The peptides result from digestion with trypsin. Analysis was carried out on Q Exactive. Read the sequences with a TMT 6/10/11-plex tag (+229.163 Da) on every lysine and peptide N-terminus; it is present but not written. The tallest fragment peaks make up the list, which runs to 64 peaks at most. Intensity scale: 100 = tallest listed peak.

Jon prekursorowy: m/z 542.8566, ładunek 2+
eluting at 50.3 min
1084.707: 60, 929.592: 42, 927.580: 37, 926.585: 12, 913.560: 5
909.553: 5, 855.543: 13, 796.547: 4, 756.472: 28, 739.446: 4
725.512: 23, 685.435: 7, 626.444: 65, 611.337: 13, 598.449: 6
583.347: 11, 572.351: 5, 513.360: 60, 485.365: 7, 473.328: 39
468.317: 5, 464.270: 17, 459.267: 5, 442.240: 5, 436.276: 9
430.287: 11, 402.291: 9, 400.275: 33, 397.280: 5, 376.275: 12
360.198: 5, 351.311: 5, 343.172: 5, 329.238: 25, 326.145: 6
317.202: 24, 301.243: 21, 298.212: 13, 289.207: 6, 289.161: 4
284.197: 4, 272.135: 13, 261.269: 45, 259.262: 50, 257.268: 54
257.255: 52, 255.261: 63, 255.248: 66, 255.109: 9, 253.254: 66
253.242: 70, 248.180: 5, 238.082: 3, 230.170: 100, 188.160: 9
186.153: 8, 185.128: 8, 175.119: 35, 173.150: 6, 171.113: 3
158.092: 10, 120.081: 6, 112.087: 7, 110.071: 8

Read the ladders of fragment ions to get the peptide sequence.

The precursor sits at m/z 542.8566 with charge 2+, so the neutral mass is 1083.699 Da.

y series, read from the C-terminus, beginning at water plus a proton (19.018):
y1 175.119: +156.101 = R
y2 289.161: +114.042 = N
y3 360.198: +71.037 = A
y4 459.267: +99.069 = V
y5 572.351: +113.084 = L/I
y6 685.435: +113.084 = L/I
y7 756.472: +71.037 = A
Whole peptide (MH+) minus the last y ion: 328.23 = V with the terminal +229.16

b ladder, read from the N-terminal end, beginning with a proton (1.007):
b1 329.238: +328.231 = V with the terminal +229.16
b2 400.275: +71.037 = A
b3 513.360: +113.085 = L/I
b4 626.444: +113.084 = L/I
b5 725.512: +99.068 = V
b6 796.547: +71.035 = A
Last b ion to whole peptide (MH+, less water): 270.15 = a gap that could be N + R

Spectrum assigned to VALLVANR (calc. 1083.697 Da). Telling L from I takes more than these masses.

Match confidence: 99%
Explained peaks: 230.170 is cleaved tag | 626.444 is b4 | 1084.707 is p | 513.360 is b3 | 175.119 is y1 | 400.275 is b2 | 756.472 is y7 | 329.238 is b1 | 725.512 is b5 | 301.243 is a1 | 298.212 is int(ALL) | 272.135 is y2-NH3 | 158.092 is y1-NH3 | 112.087 is immonium R-NH3 | 685.435 is y6 | 485.365 is a3 | 598.449 is a4 | 459.267 is y4 | 343.172 is y3-NH3 | 360.198 is y3 | 397.280 is int(ALLV) | 572.351 is y5 | 442.240 is y4-NH3 | 796.547 is b6 | 289.161 is y2 | 739.446 is y7-NH3 | 284.197 is int(LVA)